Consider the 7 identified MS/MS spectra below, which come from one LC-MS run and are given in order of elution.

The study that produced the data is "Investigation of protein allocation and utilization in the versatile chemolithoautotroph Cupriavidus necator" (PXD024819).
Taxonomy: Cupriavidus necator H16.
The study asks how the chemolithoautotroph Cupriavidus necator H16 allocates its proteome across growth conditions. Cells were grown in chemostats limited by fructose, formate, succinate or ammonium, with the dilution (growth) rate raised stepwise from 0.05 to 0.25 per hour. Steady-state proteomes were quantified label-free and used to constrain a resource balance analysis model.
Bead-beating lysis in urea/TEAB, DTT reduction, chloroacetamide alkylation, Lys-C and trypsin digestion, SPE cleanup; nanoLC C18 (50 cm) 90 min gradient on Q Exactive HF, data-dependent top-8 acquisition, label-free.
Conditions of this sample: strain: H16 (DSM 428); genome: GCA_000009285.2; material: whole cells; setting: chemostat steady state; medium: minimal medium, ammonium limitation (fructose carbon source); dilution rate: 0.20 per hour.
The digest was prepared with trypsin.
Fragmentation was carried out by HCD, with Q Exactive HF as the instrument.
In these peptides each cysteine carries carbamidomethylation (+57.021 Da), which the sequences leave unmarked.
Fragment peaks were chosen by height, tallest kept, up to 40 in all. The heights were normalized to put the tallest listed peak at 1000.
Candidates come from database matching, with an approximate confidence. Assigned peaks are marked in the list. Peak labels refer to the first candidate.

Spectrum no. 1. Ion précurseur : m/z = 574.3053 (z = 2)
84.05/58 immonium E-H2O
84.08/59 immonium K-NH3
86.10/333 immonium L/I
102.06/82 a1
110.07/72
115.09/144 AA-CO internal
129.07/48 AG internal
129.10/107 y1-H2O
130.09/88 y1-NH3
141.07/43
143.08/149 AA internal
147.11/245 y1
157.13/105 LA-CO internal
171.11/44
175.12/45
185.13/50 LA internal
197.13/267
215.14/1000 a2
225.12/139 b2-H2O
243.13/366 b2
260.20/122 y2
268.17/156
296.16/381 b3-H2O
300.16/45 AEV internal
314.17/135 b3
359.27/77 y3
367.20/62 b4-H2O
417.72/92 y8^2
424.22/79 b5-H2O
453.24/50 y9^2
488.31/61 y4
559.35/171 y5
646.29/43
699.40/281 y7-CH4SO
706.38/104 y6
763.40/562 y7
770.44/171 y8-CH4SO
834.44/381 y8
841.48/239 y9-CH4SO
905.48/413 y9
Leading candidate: ELAAGM[Oxidation]AEVIK [0.99]
Modified residues: oxidation on M6
Calculated monoisotopic mass: 1146.5955 Da
Precursor error: +0.5 ppm
Source protein: 3-dehydroquinate synthase (aroB, Q0K669)
Residues: 177-187
Neutral mass: 1146.596 Da

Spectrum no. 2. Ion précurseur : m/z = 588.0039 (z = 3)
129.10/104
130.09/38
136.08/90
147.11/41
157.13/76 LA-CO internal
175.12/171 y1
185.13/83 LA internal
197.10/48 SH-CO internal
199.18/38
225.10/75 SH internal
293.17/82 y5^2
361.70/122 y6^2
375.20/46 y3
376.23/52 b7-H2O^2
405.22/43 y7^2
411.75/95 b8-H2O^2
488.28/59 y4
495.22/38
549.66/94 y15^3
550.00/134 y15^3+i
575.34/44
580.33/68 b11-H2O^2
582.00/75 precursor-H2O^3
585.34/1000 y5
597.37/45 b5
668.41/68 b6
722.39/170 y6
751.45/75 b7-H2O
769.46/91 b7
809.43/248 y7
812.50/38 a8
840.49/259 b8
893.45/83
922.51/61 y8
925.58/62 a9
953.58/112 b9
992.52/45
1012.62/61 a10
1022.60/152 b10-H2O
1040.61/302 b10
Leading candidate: DRLVLATALSHPLAER [0.99]
Modified residues: none
Calculated monoisotopic mass: 1760.9897 Da
Precursor error: +0.1 ppm
Source protein: LysR family transcriptional regulator (H16_B1374, Q0K1G1)
Residues: 165-180
Neutral mass: 1760.990 Da

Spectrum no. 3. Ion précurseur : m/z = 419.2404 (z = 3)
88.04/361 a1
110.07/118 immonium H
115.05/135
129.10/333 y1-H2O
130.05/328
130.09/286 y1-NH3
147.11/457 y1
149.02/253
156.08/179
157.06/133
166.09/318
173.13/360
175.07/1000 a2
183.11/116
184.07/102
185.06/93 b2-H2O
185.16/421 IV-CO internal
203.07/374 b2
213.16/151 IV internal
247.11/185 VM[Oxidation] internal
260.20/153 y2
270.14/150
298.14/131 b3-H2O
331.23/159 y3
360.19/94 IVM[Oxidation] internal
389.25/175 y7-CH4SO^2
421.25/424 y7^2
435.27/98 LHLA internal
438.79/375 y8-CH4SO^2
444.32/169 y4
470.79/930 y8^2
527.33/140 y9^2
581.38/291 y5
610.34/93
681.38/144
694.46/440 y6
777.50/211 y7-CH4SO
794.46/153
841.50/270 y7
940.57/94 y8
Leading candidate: DSIVM[Oxidation]LHLALK [0.99]
Modified residues: oxidation on M5
Calculated monoisotopic mass: 1254.7006 Da
Precursor error: -1.0 ppm
Source protein: Sulfate adenylyltransferase subunit 2 (cysD, Q0K7E9)
Residues: 55-65
Neutral mass: 1254.699 Da

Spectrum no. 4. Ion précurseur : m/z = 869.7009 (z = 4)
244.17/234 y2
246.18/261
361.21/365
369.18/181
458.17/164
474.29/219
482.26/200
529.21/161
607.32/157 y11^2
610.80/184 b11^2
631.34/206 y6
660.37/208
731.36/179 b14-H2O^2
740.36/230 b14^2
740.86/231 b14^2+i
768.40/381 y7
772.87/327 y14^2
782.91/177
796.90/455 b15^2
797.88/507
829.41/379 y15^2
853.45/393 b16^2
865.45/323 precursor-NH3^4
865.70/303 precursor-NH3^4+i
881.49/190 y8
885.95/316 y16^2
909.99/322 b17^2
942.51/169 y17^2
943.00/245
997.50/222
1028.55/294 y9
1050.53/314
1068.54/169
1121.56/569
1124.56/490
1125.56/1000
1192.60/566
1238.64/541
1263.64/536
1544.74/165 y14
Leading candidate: EVQAVGRLDHDTTGLLLLTDDGQFIHAQTSPK [0.90]
Modified residues: none
Calculated monoisotopic mass: 3474.7743 Da
Precursor error: +0.1 ppm
Source protein: Pseudouridine synthase (rsuA2, Q0K7M8)
Residues: 95-126
Neutral mass: 3474.774 Da

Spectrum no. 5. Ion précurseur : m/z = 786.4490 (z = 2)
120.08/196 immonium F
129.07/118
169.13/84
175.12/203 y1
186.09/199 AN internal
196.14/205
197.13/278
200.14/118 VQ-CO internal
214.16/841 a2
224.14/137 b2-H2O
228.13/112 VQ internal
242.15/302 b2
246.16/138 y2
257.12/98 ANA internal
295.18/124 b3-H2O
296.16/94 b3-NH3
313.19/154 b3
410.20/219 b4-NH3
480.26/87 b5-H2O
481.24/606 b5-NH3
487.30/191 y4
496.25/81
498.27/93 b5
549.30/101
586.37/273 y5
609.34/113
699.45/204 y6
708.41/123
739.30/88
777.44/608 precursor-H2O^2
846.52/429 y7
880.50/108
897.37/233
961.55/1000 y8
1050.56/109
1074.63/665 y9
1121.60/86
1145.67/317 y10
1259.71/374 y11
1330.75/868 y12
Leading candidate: QIANAIDFIVQIAR [0.99]
Modified residues: none
Calculated monoisotopic mass: 1570.8831 Da
Precursor error: +0.2 ppm
Source protein: CpaF family protein (cpaF2, Q0K4T6)
Residues: 353-366
Neutral mass: 1570.883 Da

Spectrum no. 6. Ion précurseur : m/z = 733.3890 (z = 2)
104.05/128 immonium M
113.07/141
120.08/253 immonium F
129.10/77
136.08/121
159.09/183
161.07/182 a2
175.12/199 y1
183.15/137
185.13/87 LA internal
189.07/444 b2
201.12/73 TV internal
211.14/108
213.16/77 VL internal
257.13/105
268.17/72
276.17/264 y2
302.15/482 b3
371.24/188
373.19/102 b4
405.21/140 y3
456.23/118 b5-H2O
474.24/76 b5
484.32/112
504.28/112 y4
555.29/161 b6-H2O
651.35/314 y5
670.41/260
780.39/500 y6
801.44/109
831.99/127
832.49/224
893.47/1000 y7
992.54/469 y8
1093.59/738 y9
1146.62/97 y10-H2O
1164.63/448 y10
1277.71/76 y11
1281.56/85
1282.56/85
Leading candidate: GMLATVLEFVETR [0.99]
Modified residues: none
Calculated monoisotopic mass: 1464.7647 Da
Precursor error: -0.8 ppm
Source protein: N-Formylglutamate amidohydrolase (hutG1, Q0K7D3)
Residues: 258-270
Neutral mass: 1464.763 Da

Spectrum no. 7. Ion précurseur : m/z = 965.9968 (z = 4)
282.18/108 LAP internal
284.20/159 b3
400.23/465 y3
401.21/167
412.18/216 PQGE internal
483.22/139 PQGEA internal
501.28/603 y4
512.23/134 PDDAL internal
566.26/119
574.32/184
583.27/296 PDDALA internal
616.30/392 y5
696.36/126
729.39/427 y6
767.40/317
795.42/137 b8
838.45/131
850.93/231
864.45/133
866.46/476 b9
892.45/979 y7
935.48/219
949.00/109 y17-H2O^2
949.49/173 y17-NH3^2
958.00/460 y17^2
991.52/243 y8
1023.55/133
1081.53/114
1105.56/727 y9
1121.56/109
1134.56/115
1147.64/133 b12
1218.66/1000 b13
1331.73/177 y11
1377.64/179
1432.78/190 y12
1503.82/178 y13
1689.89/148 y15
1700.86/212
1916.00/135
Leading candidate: LAVPDDALAPLAAWLDANGAPQGEATLLNVYLDTPQR picked at isotope +1 [0.90]
Modified residues: none
Calculated monoisotopic mass: 3858.9792 Da
Neutral mass: 3859.958 Da (M+1 peak)